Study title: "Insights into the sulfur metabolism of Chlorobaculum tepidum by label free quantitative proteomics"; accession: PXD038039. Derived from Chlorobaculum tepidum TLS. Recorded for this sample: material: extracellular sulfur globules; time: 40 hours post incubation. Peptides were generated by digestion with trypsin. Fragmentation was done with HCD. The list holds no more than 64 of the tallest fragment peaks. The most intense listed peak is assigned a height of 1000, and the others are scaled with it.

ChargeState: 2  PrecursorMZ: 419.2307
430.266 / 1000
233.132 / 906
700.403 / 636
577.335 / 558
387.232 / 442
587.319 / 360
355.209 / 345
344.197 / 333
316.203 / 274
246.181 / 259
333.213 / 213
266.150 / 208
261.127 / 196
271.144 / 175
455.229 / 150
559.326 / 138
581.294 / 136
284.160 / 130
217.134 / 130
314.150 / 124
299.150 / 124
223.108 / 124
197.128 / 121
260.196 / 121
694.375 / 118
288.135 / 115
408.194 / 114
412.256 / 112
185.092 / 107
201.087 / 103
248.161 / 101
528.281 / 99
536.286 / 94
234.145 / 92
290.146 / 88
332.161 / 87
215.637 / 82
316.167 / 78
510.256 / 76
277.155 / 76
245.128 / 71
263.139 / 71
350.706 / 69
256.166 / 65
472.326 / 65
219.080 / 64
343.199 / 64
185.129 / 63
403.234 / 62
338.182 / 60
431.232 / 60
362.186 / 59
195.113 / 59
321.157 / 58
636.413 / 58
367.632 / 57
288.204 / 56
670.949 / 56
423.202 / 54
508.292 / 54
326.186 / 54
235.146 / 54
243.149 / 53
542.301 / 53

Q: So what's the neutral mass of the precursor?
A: In daltons, 836.447, from (m/z − 1.00728) × 2.

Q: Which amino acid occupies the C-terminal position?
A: Lysine [K].

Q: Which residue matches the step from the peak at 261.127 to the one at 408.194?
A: They sit 147.067 apart, and that matches phenylalanine (F) (residue mass 147.068).

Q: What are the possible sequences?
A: M[Oxidation]IFPSVK
Assignment confidence: good

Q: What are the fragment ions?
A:
- y4, 430.27
- a2, 233.13
- y5, 577.34
- p-CH4SO++, 387.23
- b3-CH4SO, 344.20
- y2, 246.18
- y3, 333.21
- int. PSV-H2O, 266.15
- b2, 261.13
- y5-H2O, 559.33
- int. PSV, 284.16
- int. FPS-H2O, 314.15
- b2-CH4SO, 197.13
- b3, 408.19
- y4-H2O, 412.26
- b5-CH4SO, 528.28
- int. FPS, 332.16
- y4++, 215.64
- int. FPSV, 431.23

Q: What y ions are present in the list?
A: y2, y3, y4 and y5.

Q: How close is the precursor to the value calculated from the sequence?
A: The calculated m/z comes out at 419.2306, for an error of +0.3 ppm.

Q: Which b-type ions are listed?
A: b2 and b3.